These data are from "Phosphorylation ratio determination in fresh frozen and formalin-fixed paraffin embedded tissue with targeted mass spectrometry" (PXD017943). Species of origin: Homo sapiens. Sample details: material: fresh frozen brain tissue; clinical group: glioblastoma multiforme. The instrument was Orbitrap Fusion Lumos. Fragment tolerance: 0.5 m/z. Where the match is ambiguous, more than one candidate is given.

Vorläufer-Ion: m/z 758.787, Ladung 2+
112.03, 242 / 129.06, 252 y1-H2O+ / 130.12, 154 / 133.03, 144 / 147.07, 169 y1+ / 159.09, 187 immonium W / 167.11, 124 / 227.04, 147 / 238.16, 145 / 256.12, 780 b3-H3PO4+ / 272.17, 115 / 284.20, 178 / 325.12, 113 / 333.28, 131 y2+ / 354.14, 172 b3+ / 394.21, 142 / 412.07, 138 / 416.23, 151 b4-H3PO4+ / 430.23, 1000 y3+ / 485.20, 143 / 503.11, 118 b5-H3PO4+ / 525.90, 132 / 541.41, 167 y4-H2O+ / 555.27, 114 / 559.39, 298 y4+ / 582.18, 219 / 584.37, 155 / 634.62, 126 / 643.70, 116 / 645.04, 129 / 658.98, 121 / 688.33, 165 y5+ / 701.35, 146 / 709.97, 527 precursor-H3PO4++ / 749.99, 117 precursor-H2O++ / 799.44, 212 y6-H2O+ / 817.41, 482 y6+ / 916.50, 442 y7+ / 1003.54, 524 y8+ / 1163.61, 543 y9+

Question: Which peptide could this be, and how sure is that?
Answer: S(ph)ADC(cam)SVEEEPWK [0.99]

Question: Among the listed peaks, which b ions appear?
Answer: b3.

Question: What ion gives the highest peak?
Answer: m/z 430.23 corresponds to y3+, i.e. the last 3 residues (PWK), charge 1+.

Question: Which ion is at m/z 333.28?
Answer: The ion observed at m/z 333.28 is y2+. It represents the last 2 residues (WK), charge 1+.

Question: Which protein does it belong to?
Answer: Excitatory amino acid transporter 2 (SLC1A2, P43004), residues 560 to 571.